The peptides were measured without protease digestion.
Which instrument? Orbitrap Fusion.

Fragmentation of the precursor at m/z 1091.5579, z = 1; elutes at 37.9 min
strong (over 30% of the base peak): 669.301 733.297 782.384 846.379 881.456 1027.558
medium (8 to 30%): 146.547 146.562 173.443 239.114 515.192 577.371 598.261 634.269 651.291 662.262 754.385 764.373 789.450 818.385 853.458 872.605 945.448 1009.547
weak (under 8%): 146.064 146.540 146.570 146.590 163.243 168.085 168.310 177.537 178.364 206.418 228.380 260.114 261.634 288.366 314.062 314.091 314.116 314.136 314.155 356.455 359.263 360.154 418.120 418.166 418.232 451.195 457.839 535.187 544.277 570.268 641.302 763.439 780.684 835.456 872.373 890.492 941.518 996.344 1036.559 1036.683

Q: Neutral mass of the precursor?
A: Subtract 1.00728 from the m/z and multiply the result by 1: 1090.551 Da.

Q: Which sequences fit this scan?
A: HTM[Oxidation]EFALVK
Conf.: 0.99

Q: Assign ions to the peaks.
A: [(239.114, "b(2)"), (359.263, "y(3)"), (451.195, "b(4)-CH4SO"), (515.192, "b(4)"), (577.371, "y(5)"), (598.261, "b(5)-CH4SO"), (634.269, "a(5)"), (662.262, "b(5)"), (669.301, "b(6)-CH4SO"), (733.297, "b(6)"), (782.384, "b(7)-CH4SO"), (789.450, "y(7)-CH4SO"), (818.385, "a(7)"), (846.379, "b(7)"), (853.458, "y(7)"), (881.456, "b(8)-CH4SO"), (945.448, "b(8)"), (1027.558, "parent-CH4SO")]

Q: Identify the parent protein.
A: Necdin (NDN, Q99608), residues 161 to 169.